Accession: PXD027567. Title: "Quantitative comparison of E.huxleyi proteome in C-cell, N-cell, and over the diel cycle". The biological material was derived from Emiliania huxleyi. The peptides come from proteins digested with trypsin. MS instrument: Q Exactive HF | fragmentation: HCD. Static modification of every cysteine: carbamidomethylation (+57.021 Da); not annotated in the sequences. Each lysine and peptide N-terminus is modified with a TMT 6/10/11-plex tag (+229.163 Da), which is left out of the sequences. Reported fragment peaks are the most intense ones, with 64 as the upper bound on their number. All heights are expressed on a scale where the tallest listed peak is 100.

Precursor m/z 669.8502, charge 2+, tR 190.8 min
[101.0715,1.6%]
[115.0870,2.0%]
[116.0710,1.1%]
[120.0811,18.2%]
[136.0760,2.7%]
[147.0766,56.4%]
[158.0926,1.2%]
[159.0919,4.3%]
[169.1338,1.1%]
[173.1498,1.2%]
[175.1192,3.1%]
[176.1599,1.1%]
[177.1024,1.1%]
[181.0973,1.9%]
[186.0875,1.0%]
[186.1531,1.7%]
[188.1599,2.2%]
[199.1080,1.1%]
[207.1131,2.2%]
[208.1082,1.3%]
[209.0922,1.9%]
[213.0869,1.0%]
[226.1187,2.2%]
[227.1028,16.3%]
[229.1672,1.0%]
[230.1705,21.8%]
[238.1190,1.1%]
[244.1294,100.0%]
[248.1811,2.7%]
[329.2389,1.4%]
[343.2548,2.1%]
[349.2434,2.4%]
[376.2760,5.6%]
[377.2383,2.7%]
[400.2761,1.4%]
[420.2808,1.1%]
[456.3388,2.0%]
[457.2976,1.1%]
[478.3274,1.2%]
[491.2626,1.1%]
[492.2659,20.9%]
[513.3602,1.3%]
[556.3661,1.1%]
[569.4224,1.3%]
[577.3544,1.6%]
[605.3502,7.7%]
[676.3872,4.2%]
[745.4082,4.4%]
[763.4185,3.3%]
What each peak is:
| m/z | ion |
|---|---|
| 147.0766 | y(1)+ |
| 244.1294 | y(2)+ |
| 377.2383 | b(1)+ |
| 492.2659 | b(2)+ |
| 605.3502 | b(3)+ |
| 676.3872 | b(4)+ |
| 763.4185 | b(5)+ |
| 226.1187 | y(2)-H2O+ |
| 227.1028 | y(2)-NH3+ |
| 745.4082 | b(5)-H2O+ |
| 349.2434 | a(1)+ |
| 577.3544 | a(3)+ |
| 158.0926 | internal-GQ-CO |
| 186.0875 | internal-GQ |
| 101.0715 | imm(Q) |
| 120.0811 | imm(F) |
| 230.1705 | whole tag |
Top hit: FDIASFGQPQ
Estimated probability: 0.99
Elemental formula: C59[13C]4H92N13[15N]O18
Theoretical neutral mass: 1337.6819 Da
Share of listed intensity explained: 82%
Bond coverage: 7 of 9
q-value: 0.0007